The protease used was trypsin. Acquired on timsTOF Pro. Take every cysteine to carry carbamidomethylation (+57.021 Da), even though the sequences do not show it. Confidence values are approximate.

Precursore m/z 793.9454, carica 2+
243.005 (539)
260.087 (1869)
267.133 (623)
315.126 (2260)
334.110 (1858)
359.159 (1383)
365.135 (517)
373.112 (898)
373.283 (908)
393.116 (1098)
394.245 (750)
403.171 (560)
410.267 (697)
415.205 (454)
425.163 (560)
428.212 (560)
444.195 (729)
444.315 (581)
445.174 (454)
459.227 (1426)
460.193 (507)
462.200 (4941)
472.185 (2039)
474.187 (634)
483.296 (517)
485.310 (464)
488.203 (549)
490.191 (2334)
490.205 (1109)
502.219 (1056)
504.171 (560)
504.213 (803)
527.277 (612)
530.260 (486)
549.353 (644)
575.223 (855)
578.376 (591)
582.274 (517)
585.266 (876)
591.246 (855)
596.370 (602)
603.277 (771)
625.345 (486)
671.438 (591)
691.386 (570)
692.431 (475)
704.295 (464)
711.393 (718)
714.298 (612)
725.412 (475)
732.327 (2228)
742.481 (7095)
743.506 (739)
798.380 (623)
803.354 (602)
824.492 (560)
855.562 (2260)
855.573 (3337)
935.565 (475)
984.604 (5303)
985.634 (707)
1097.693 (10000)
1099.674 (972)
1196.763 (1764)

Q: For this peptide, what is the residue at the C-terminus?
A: Lysine, written K.

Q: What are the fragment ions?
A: 1097.693 (y10), 742.481 (y7), 984.604 (y9), 462.200 (a5), 490.191 (b5), 855.562 (y8), 732.327 (b7), 472.185 (b5-H2O), 260.087 (b3), 1196.763 (y11), 459.227 (internal DMVI), 373.283 (y3), 373.112 (b4-H2O), 585.266 (b6-H2O), 603.277 (b6), 549.353 (y10 2+), 671.438 (y6), 444.315 (y4), 428.212 (internal EIAN)

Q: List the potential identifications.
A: GSDMVIEIANLALLK, confident, 99%